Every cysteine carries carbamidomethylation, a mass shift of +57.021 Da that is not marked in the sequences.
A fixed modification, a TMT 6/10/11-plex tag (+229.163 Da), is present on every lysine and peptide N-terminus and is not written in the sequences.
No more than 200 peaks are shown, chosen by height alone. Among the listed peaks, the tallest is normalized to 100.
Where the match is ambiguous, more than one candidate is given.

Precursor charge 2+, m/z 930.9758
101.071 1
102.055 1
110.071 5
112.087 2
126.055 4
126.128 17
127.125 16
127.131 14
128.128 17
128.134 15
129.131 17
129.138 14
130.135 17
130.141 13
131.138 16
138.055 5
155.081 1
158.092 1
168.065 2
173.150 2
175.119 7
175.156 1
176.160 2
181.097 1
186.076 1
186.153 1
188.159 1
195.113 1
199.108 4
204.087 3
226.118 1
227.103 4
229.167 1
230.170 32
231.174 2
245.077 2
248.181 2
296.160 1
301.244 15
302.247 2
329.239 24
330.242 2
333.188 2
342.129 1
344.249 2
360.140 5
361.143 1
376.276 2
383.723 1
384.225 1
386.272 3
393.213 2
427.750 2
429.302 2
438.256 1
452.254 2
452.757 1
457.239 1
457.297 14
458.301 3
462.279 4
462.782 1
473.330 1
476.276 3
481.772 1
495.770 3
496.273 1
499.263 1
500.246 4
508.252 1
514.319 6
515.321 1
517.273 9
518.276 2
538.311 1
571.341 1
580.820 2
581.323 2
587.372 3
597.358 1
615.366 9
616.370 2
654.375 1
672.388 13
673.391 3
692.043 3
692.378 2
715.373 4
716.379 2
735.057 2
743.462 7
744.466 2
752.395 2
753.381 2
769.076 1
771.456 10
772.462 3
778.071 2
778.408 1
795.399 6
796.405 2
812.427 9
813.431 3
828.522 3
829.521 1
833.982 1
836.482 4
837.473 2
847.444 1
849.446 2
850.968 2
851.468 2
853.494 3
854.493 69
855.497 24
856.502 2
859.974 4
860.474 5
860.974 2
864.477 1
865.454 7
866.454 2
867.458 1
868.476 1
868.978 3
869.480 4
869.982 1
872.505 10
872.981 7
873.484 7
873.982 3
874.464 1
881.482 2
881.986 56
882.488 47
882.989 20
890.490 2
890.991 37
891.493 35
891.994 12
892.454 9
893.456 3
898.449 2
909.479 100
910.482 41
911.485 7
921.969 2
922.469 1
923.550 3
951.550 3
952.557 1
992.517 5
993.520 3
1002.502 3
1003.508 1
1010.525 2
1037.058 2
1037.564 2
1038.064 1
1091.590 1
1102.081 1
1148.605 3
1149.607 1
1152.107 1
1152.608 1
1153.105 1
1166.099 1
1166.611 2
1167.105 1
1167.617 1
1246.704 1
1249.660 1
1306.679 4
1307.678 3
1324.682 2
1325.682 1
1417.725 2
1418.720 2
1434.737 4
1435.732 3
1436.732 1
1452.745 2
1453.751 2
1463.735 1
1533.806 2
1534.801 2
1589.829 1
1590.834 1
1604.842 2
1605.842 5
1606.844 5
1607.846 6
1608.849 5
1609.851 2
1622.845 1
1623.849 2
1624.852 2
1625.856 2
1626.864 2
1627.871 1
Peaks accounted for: y(1) +R = 175.119 | y(3) +GT = 333.188 | y(5) +PS = 517.273 | y(7) +PT = 715.373 | y(8) +P = 812.427 | y(9) +P = 909.479 | b(1) +V = 329.239 | b(2) +Q = 457.297 | b(3) +G = 514.319 | b(4) +T = 615.366 | b(5) +G = 672.388 | b(6) +V = 771.456 | y(1)-NH3 = 158.092 | y(5)-H2O = 499.263 | y(5)-NH3 = 500.246 | y(8)-NH3 = 795.399 | y(9)-NH3 = 892.454 | y(10)-H3PO4 = 992.517 | y(11)-H3PO4 = 1091.590 | y(12)-H3PO4 = 1148.605 | y(13)-H3PO4 = 1249.660 | y(14)-H3PO4 = 1306.679 | y(15)-H3PO4 = 1434.737 | b(4)-H2O = 597.358 | b(5)-H2O = 654.375 | b(7)-H3PO4 = 854.493 | b(8)-H3PO4 = 951.550 | b(11)-H3PO4 = 1246.704 | a(1) = 301.244 | a(2) = 429.302 | a(4) = 587.372 | a(6) = 743.462 | prec-H3PO4^2+ = 881.986 | prec-H2O^2+ = 921.969 | int PT-H2O = 181.097 | int PP = 195.113 | int PT = 199.108 | int PPT = 296.160 | int PPPT = 393.213 | Imm-Q = 101.071 | Imm-R-NH3 = 112.087 | cleaved tag = 230.170 | tag reporter = 126.128 | tag reporter = 127.125 | tag reporter = 127.131 | tag reporter = 128.128 | tag reporter = 128.134 | tag reporter = 129.131 | tag reporter = 129.138 | tag reporter = 130.135 | tag reporter = 130.141 | tag reporter = 131.138 | cleaved tag iso1 = 231.174 | a(1) iso1 = 302.247 | b(1) iso1 = 330.242 | b(2) iso1 = 458.301 | b(3) iso1 = 515.321 | y(5) iso1 = 518.276 | b(4) iso1 = 616.370 | b(5) iso1 = 673.391 | y(7) iso1 = 716.379 | a(6) iso1 = 744.466 | b(6) iso1 = 772.462 | y(8)-NH3 iso1 = 796.405 | y(8) iso1 = 813.431 | b(7)-H3PO4 iso1 = 855.497 | b(7)-H3PO4 iso2 = 856.502 | prec-H3PO4^2+ iso1 = 882.488 | prec-H3PO4^2+ iso2 = 882.989 | y(9)-NH3 iso1 = 893.456 | y(9) iso1 = 910.482 | y(9) iso2 = 911.485 | prec-H2O^2+ iso1 = 922.469 | b(8)-H3PO4 iso1 = 952.557 | y(10)-H3PO4 iso1 = 993.520 | y(12)-H3PO4 iso1 = 1149.607 | y(14)-H3PO4 iso1 = 1307.678 | y(15)-H3PO4 iso1 = 1435.732 | y(15)-H3PO4 iso2 = 1436.732
Interpretation: VQGTGVT[Phospho]PPPTPSGTR (confidence 99%)
Elemental formula: C74[13C]4H131N21[15N]O28P
Error: +1.4 ppm
Matched intensity: 69%
Source protein: Pyridoxal-dependent decarboxylase domain-containing protein 1 (Pdxdc1, A0A1W2Q6L1)
Organism: Rattus norvegicus
Measured neutral mass: 1859.937 Da
Residues whose order the peaks leave open: P10-T11, P12-S13, G14-T15

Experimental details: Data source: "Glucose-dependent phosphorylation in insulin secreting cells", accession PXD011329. Sample source (organism): Rattus norvegicus. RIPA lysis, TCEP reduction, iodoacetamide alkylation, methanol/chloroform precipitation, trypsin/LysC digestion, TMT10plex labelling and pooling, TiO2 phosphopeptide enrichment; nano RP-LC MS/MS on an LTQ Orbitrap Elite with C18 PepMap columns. The sample: strain: INS-1E; material: cell lysate; medium: Krebs-Ringer bicarbonate HEPES buffer; extract: TiO2 phosphopeptide-enriched; multiplexed conditions: high glucose 16.7 mM and low glucose 2.5 mM at 5, 30 and 60 min. Proteolysis: trypsin. The peptides were measured on LTQ Orbitrap Elite.